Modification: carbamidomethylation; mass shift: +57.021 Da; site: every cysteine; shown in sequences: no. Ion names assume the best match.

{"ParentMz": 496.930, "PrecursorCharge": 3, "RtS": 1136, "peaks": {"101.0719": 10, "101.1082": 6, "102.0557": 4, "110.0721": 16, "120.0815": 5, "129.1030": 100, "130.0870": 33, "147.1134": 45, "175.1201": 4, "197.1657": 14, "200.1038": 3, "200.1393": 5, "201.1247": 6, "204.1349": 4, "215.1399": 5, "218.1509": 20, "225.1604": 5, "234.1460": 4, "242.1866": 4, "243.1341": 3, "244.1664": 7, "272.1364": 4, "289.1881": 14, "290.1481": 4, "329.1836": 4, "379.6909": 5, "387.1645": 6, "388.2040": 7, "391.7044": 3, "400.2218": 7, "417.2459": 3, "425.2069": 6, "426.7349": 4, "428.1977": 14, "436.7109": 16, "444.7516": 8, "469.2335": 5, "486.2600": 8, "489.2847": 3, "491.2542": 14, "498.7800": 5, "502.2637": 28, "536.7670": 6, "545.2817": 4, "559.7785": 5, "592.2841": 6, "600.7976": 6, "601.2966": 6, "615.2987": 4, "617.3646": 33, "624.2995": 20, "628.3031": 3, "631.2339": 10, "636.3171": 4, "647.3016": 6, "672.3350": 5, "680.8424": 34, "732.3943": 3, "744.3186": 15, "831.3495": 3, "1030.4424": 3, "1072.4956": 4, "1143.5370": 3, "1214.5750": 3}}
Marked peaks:
| m/z | ion |
|---|---|
| 147.1134 | y1 +K |
| 218.1509 | y2 +A |
| 289.1881 | y3 +A |
| 417.2459 | y4 +Q |
| 617.3646 | y6 +SL |
| 732.3943 | y7 +N[Deamidated] |
| 444.7516 | y8 2+ +R |
| 502.2637 | y9 2+ +D |
| 559.7785 | y10 2+ +D |
| 624.2995 | y11 2+ +E |
| 680.8424 | y12 2+ +L |
| 242.1866 | b2 +KL |
| 486.2600 | b4 +ED |
| 436.7109 | b7 2+ +DRN[Deamidated] |
| 536.7670 | b9 2+ +SL |
| 600.7976 | b10 2+ +Q |
| 636.3171 | b11 2+ +A |
| 129.1030 | y1-H2O |
| 130.0870 | y1-NH3 |
| 200.1393 | y2-H2O |
| 201.1247 | y2-NH3 |
| 400.2218 | y4-NH3 |
| 615.2987 | y11-H2O 2+ |
| 672.3350 | y12-NH3 2+ |
| 225.1604 | b2-NH3 |
| 469.2335 | b4-NH3 |
| 428.1977 | b7-NH3 2+ |
| 592.2841 | b10-NH3 2+ |
| 101.1082 | a1 |
| 491.2542 | precursor-NH3 3+ |
| 200.1038 | internal-QA |
| 215.1399 | internal-LE-CO |
| 243.1341 | internal-LE |
| 272.1364 | internal-DR |
| 329.1836 | internal-SLQ |
| 387.1645 | internal-DDR |
| 101.0719 | imm Q |
| 102.0557 | imm E |
| 601.2966 | b10 2+ M+1 |
Assignment: KLEDDRN[Deamidated]SLQAAK
Confidence: 99%
Elemental formula: C61H105N19O24
Explained intensity: 78%
From protein: Transport and Golgi organization protein 1 homolog (MIA3, Q5JRA6)
Species: Homo sapiens
Measured neutral mass: 1487.768 Da
Stretches of unproven order: S8-L9

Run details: Derived from Homo sapiens. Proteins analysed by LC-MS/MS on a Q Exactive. Protease used: trypsin. Fragmentation technique: HCD.